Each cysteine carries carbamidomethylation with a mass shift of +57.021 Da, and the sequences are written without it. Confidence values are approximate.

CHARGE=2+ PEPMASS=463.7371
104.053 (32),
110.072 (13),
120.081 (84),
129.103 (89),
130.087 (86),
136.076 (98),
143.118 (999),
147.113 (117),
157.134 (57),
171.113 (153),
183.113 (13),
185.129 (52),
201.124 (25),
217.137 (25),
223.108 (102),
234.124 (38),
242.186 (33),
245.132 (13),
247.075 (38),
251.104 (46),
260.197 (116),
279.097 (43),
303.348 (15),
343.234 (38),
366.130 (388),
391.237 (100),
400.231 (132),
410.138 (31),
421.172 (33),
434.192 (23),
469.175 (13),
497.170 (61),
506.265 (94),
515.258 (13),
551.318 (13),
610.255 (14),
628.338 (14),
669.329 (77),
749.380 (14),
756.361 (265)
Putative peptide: GLSYDMLK
Estimated confidence: high
Could also be: none close
Mods: none
Elemental formula: C41H67N9O13S
Theoretical neutral mass: 925.4579 Da
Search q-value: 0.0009
Neutral mass: 925.460 Da
Order not fixed by the main ion series: G1-L2
Assigned peaks: 104.053 is immonium M | 129.103 is y1-H2O | 130.087 is y1-NH3 | 136.076 is immonium Y | 143.118 is a2 | 147.113 is y1 | 171.113 is b2 | 183.113 is internal LS-H2O | 201.124 is internal LS | 217.137 is internal ML-CO | 223.108 is internal SY-CO | 242.186 is y2-H2O | 245.132 is internal ML | 247.075 is internal DM | 251.104 is internal SY | 260.197 is y2 | 279.097 is internal YD | 366.130 is internal SYD | 391.237 is y3 | 410.138 is internal YDM | 497.170 is internal SYDM | 506.265 is y4 | 669.329 is y5 | 756.361 is y6

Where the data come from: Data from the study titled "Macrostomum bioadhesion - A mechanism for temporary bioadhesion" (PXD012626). Origin (species): Macrostomum lignano. Experimental condition: strain: DV1; material: tail tissue; extract: deglycosylated. Digested with trypsin. Instrument = Q Exactive; fragmentation = HCD.